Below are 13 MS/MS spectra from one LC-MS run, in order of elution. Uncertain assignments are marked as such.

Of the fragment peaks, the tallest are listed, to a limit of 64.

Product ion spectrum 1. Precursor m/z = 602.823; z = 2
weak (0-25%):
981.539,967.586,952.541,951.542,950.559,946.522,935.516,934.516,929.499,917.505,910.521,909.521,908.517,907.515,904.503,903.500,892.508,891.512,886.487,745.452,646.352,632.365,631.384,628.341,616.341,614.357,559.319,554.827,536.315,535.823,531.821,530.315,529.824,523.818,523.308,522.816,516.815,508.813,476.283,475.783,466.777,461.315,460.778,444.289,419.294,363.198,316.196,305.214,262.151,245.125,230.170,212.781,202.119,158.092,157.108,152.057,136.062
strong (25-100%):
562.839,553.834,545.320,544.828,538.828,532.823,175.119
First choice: [+304.2071]-RST[+79.9663]ITSR 0.90 / [+304.2071]-RS[+79.9663]TITSR 0.05
Annotation, taking the likeliest candidate:
m/z 157.11: y1-H2O
m/z 158.09: y1-NH3
m/z 175.12: y1
m/z 245.13: y2-NH3
m/z 262.15: y2
m/z 305.21: intact tag
m/z 363.20: y3
m/z 461.32: b1
m/z 466.78: b6-H3PO4++
m/z 476.28: y4
m/z 553.83: parent-H3PO4++
m/z 559.32: y5-H3PO4
m/z 631.38: b3-H3PO4
m/z 646.35: y6-H3PO4

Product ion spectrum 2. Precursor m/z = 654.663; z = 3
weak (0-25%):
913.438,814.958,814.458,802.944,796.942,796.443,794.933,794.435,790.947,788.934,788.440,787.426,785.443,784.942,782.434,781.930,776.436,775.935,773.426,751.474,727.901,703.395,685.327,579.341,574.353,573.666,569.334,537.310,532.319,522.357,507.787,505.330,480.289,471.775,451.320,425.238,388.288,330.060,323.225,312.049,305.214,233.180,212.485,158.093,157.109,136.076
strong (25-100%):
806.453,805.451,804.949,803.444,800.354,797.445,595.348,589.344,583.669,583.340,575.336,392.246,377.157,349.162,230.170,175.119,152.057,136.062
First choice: [+304.2071]-SIS[+79.9663]ESS[+79.9663]RSGK[+304.2071]R 0.50 / [+304.2071]-SIS[+79.9663]ES[+79.9663]SRSGK[+304.2071]R 0.35
Annotation, taking the likeliest candidate:
m/z 157.11: y1-H2O
m/z 158.09: y1-NH3
m/z 175.12: y1
m/z 305.21: intact tag
m/z 392.25: b1
m/z 505.33: b2
m/z 532.32: y7-H3PO4++
m/z 574.35: b3-H3PO4
m/z 703.40: b4-H3PO4
m/z 751.47: y4

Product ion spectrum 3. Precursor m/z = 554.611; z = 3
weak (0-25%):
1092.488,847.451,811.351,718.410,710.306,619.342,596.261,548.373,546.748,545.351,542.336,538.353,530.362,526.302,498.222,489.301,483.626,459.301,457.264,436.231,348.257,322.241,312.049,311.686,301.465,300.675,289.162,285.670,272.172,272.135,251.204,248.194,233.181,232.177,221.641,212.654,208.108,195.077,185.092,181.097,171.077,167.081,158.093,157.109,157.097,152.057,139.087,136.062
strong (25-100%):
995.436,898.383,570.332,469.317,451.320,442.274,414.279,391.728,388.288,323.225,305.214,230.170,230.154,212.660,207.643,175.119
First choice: [+304.2071]-HQPPSTNC[+57.0215]FGGR 0.99
Annotation:
m/z 157.10: int PS-CO
m/z 157.11: y1-H2O
m/z 158.09: y1-NH3
m/z 167.08: int PS-H2O
m/z 175.12: y1
m/z 185.09: int PS
m/z 221.64: b1++
m/z 272.14: y3-NH3
m/z 285.67: b2++
m/z 289.16: y3
m/z 305.21: intact tag
m/z 414.28: a1
m/z 436.23: y4
m/z 442.27: b1
m/z 498.22: y9++
m/z 542.34: a2
m/z 546.75: y10++
m/z 570.33: b2
m/z 596.26: y5
m/z 710.31: y6
m/z 811.35: y7
m/z 898.38: y8
m/z 995.44: y9
m/z 1092.49: y10

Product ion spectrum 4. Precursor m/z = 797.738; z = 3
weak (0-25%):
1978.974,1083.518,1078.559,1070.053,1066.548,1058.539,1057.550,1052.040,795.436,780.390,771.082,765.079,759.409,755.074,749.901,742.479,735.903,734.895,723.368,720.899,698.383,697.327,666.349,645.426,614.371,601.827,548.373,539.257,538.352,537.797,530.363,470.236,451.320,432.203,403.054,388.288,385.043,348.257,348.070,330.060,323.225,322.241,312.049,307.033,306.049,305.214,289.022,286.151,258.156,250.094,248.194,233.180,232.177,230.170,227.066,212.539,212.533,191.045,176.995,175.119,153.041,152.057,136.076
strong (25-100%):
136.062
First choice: [+42.0106]-SRPSS[+79.9663]TGPSANK[+304.2071]PC[+57.0215]SK[+304.2071] 0.50 / [+42.0106]-SRPSSTGPS[+79.9663]ANK[+304.2071]PC[+57.0215]SK[+304.2071] 0.25 / [+42.0106]-SRPSST[+79.9663]GPSANK[+304.2071]PC[+57.0215]SK[+304.2071] 0.20
Annotation, taking the likeliest candidate:
m/z 258.16: a2
m/z 286.15: b2
m/z 305.21: intact tag
m/z 451.32: y1
m/z 470.24: b4
m/z 538.35: y2
m/z 539.26: b5-H3PO4
m/z 614.37: y5++
m/z 697.33: b7-H3PO4
m/z 698.38: y3
m/z 749.90: b12-H3PO4++
m/z 765.08: parent-H3PO4+++
m/z 795.44: y4

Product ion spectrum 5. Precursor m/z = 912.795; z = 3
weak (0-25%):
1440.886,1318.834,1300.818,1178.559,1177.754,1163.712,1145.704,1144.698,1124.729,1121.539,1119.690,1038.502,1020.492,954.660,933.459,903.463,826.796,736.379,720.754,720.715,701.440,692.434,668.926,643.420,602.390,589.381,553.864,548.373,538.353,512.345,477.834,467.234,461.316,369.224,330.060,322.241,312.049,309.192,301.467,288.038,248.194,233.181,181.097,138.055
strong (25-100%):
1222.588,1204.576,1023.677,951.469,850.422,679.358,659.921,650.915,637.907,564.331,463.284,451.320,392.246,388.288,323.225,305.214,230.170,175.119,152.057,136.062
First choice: [+304.2071]-SATDGNTSTT[+79.9663]PPTS[+79.9663]AK[+304.2071]K[+304.2071] 0.80 / [+304.2071]-SATDGNTST[+79.9663]TPPTS[+79.9663]AK[+304.2071]K[+304.2071] 0.15
Annotation, taking the likeliest candidate:
m/z 305.21: intact tag
m/z 392.25: b1
m/z 451.32: y1
m/z 463.28: b2
m/z 477.83: y3++
m/z 512.35: y4-H3PO4++
m/z 564.33: b3
m/z 659.92: y7-H3PO4++
m/z 679.36: b4
m/z 736.38: b5
m/z 850.42: b6
m/z 933.46: b7-H2O
m/z 951.47: b7
m/z 954.66: y3
m/z 1020.49: b8-H2O
m/z 1023.68: y4-H3PO4
m/z 1038.50: b8
m/z 1121.54: b9-H2O
m/z 1124.73: y5-H3PO4
m/z 1222.59: b10-H3PO4
m/z 1318.83: y7-H3PO4

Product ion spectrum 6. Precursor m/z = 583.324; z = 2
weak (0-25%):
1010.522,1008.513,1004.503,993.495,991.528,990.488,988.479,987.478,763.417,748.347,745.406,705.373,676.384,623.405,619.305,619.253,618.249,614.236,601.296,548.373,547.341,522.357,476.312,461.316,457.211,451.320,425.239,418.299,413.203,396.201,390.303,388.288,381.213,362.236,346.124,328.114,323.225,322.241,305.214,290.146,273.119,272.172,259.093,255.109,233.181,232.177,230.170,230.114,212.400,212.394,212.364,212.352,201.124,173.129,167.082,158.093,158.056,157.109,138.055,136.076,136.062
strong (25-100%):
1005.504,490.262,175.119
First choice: [+304.2071]-IEESIDR 0.90 / [+304.2071]-LEESLDR 0.10
Annotation, taking the likeliest candidate:
m/z 157.11: y1-H2O
m/z 158.09: y1-NH3
m/z 173.13: int SI-CO
m/z 175.12: y1
m/z 201.12: int SI
m/z 259.09: int EE
m/z 273.12: y2-NH3
m/z 290.15: y2
m/z 305.21: intact tag
m/z 328.11: int EES-H2O
m/z 346.12: int EES
m/z 390.30: a1
m/z 418.30: b1
m/z 490.26: y4
m/z 547.34: b2
m/z 601.30: y5-H2O
m/z 619.31: y5
m/z 676.38: b3
m/z 745.41: b4-H2O
m/z 748.35: y6
m/z 763.42: b4
m/z 991.53: b6

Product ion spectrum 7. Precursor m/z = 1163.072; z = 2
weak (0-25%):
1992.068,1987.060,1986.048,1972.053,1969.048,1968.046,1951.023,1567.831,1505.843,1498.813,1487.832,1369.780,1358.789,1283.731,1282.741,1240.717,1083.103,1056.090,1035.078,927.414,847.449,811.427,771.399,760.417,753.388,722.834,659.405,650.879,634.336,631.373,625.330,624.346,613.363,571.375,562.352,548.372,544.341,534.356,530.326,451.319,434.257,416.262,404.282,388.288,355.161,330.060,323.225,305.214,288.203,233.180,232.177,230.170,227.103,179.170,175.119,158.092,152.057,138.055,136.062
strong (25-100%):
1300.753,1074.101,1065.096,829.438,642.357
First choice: [+42.0106]-SK[+304.2071]S[+79.9663]ES[+79.9663]PK[+304.2071]EPEQLR 0.98
Annotation:
m/z 158.09: y1-NH3
m/z 175.12: y1
m/z 227.10: int EP
m/z 288.20: y2
m/z 305.21: intact tag
m/z 355.16: int PEQ
m/z 416.26: y3
m/z 534.36: a2
m/z 544.34: b2-H2O
m/z 562.35: b2
m/z 624.35: y5-H2O
m/z 625.33: y5-NH3
m/z 631.37: b3-H3PO4
m/z 642.36: y5
m/z 650.88: y8++
m/z 659.41: int PK[+304.2071]E
m/z 753.39: y6-H2O
m/z 760.42: b4-H3PO4
m/z 771.40: y6
m/z 927.41: b5-H3PO4
m/z 1282.74: y8-H2O
m/z 1283.73: y8-NH3
m/z 1300.75: y8
m/z 1369.78: y9-H3PO4
m/z 1498.81: y10-H3PO4

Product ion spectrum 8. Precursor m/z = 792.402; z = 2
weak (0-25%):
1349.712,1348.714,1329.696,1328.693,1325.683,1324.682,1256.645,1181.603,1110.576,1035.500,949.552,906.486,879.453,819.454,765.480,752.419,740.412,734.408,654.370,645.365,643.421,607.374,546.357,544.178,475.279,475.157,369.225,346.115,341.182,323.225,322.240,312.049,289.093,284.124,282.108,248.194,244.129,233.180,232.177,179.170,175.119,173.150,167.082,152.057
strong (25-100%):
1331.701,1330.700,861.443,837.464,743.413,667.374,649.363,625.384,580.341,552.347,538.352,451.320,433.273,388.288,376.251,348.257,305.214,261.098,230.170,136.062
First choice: [+304.2071]-AGFS[+79.9663]PDSSK[+304.2071] 0.99
Annotation:
m/z 305.21: intact tag
m/z 348.26: a1
m/z 376.25: b1
m/z 433.27: b2
m/z 451.32: y1
m/z 538.35: y2
m/z 552.35: a3
m/z 580.34: b3
m/z 607.37: y3-H2O
m/z 625.38: y3
m/z 649.36: b4-H3PO4
m/z 740.41: y4
m/z 743.41: parent-H3PO4++
m/z 819.45: y5-H2O
m/z 837.46: y5
m/z 861.44: b6-H3PO4
m/z 906.49: y6-H3PO4
m/z 1035.50: b8-H3PO4
m/z 1110.58: y8-H3PO4

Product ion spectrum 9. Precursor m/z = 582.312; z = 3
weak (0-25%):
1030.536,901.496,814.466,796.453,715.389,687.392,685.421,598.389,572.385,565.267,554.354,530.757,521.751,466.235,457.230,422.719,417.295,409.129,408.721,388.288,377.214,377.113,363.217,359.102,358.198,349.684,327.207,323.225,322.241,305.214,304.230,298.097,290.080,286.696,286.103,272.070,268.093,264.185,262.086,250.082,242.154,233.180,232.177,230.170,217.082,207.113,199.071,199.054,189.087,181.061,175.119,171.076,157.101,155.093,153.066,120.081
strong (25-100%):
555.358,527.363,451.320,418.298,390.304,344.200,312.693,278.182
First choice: [+304.2071]-LHC[+57.0215]ESESFK[+304.2071] 0.99
Annotation:
m/z 120.08: imm. F
m/z 189.09: int ES-CO
m/z 199.07: int ES-H2O
m/z 217.08: int ES
m/z 262.09: int C[+57.0215]E-CO
m/z 272.07: int C[+57.0215]E-H2O
m/z 278.18: b2++
m/z 290.08: int C[+57.0215]E
m/z 298.10: int HC[+57.0215]
m/z 305.21: intact tag
m/z 358.20: b3++
m/z 359.10: int C[+57.0215]ES-H2O
m/z 377.11: int C[+57.0215]ES
m/z 390.30: a1
m/z 418.30: b1
m/z 422.72: b4++
m/z 451.32: y1
m/z 457.23: b5-H2O++
m/z 466.24: b5++
m/z 521.75: b6-H2O++
m/z 527.36: a2
m/z 530.76: b6++
m/z 555.36: b2
m/z 565.27: b7-H2O++
m/z 598.39: y2
m/z 685.42: y3
m/z 687.39: a3
m/z 715.39: b3
m/z 796.45: y4-H2O
m/z 814.47: y4
m/z 901.50: y5
m/z 1030.54: y6

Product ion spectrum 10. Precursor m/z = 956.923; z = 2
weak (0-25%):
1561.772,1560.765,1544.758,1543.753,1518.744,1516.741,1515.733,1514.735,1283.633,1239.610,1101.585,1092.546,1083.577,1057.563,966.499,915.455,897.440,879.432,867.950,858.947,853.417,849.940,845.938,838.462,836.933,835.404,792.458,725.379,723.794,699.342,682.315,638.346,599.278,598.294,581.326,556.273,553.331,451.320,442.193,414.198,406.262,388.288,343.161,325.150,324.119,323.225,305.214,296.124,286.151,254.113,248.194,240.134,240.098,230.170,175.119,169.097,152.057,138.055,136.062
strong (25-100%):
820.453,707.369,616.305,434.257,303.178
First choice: [+304.2071]-EFGSLPT[+79.9663]T[+79.9663]PSEQR 0.90 / [+304.2071]-EFGS[+79.9663]LPTT[+79.9663]PSEQR 0.10
Annotation, taking the likeliest candidate:
m/z 175.12: y1
m/z 286.15: y2-NH3
m/z 303.18: y2
m/z 305.21: intact tag
m/z 406.26: a1
m/z 434.26: b1
m/z 442.19: int PSEQ
m/z 553.33: a2
m/z 581.33: b2
m/z 598.29: y5-H2O
m/z 599.28: y5-NH3
m/z 616.31: y5
m/z 638.35: b3
m/z 699.34: y6-H3PO4
m/z 707.37: b4-H2O
m/z 725.38: b4
m/z 820.45: b5-H2O
m/z 838.46: b5

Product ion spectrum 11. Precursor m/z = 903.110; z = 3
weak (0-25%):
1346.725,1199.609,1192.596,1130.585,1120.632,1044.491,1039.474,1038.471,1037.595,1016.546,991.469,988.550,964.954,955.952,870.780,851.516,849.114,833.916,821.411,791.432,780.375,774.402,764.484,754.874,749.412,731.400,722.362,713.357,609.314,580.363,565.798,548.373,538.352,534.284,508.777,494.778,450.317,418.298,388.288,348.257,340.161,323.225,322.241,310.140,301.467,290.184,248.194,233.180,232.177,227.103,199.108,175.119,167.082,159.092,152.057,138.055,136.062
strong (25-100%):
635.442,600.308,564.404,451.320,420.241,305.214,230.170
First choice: [+304.2071]-DNTRPGANS[+79.9663]PEM[+15.9949]WSEAIK[+304.2071] 0.99
Annotation:
m/z 159.09: imm. W
m/z 199.11: int PE-CO
m/z 227.10: int PE
m/z 305.21: intact tag
m/z 340.16: int PGAN
m/z 420.24: b1
m/z 451.32: y1
m/z 508.78: b7++
m/z 534.28: b2
m/z 564.40: y2
m/z 565.80: b8++
m/z 600.31: b9-H3PO4++
m/z 635.44: y3
m/z 713.36: b11-H3PO4++
m/z 764.48: y4
m/z 774.40: b4-NH3
m/z 791.43: b4
m/z 851.52: y5
m/z 988.55: a7
m/z 1016.55: b7
m/z 1037.60: y6
m/z 1120.63: y7-CH4SO
m/z 1130.59: b8
m/z 1199.61: b9-H3PO4
m/z 1346.73: y9-CH4SO

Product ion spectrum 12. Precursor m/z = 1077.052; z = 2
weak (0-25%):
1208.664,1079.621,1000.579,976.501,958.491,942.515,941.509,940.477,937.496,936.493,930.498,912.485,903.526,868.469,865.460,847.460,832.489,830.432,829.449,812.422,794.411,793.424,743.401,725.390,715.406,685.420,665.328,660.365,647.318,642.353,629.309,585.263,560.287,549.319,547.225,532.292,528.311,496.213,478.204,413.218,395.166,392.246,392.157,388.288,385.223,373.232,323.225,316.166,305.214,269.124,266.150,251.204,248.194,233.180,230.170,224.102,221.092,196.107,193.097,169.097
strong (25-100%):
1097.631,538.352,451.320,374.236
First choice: [+304.2071]-S[+79.9663]PGNTSQPPAFFSK[+304.2071] 0.75 / [+304.2071]-SPGNT[+79.9663]SQPPAFFSK[+304.2071] 0.15 / [+304.2071]-SPGNTS[+79.9663]QPPAFFSK[+304.2071] 0.10
Annotation, taking the likeliest candidate:
m/z 169.10: int PA
m/z 266.15: int PPA
m/z 269.12: int PGN
m/z 305.21: intact tag
m/z 316.17: int PAF
m/z 413.22: int PPAF
m/z 451.32: y1
m/z 528.31: b3-H3PO4
m/z 538.35: y2
m/z 549.32: y7++
m/z 560.29: int PPAFF
m/z 585.26: int PGNTSQ
m/z 642.35: b4-H3PO4
m/z 647.32: int PPAFFS
m/z 685.42: y3
m/z 743.40: b5-H3PO4
m/z 830.43: b6-H3PO4
m/z 832.49: y4
m/z 903.53: y5
m/z 958.49: b7-H3PO4
m/z 1000.58: y6
m/z 1079.62: y7-H2O
m/z 1097.63: y7
m/z 1208.66: y8-NH3

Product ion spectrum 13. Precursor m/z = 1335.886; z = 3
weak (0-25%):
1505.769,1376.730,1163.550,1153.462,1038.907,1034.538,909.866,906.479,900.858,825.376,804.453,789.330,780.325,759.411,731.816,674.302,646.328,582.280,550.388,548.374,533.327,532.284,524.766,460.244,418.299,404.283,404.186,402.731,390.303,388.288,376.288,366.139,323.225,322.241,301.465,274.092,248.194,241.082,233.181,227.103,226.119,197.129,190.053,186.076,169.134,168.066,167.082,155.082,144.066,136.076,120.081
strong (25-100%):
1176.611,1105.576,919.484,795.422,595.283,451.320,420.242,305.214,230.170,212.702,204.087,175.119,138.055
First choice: [+304.2071]-VREDDEDS[+79.9663]DDDGS[+79.9663]DEEIDESLAAQFLNSGNVR 0.99
Annotation:
m/z 120.08: imm. F
m/z 175.12: y1
m/z 305.21: intact tag
m/z 376.29: a1
m/z 402.73: b4++
m/z 404.28: b1
m/z 460.24: b5++
m/z 524.77: b6++
m/z 532.28: y5
m/z 582.28: b7++
m/z 646.33: y6
m/z 674.30: b9-H3PO4++
m/z 731.82: b10-H3PO4++
m/z 759.41: y7
m/z 789.33: b11-H3PO4++
m/z 804.45: b4
m/z 906.48: y8
m/z 919.48: b5
m/z 1034.54: y9
m/z 1105.58: y10
m/z 1163.55: b7
m/z 1176.61: y11
m/z 1376.73: y13
m/z 1505.77: y14

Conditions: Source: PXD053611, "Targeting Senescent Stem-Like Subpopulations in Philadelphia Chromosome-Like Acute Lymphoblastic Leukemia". Species: Mus musculus. The study looks for mechanisms of therapeutic escape in CRLF2-rearranged Ph-like acute lymphoblastic leukemia patient-derived xenografts treated in vivo with the JAK inhibitor ruxolitinib. Leukemia cells harvested at five treatment timepoints from two xenograft models were combined in one TMT16 phosphoproteomics pool. The pool was fractionated, and each run is one fraction. The sample: run type: fraction series; material: leukemia cells from xenograft; health: CRLF2-rearranged Ph-like B-cell acute lymphoblastic leukemia; treatment: ruxolitinib in vivo; extract: TiO2 phosphopeptide enrichment; mixed channels: ruxolitinib 0, 3, 7, 28, 56 days in two xenograft models; fraction: 14. Digestion was done with trypsin. Precursors were fragmented using HCD; instrument: Q Exactive HF.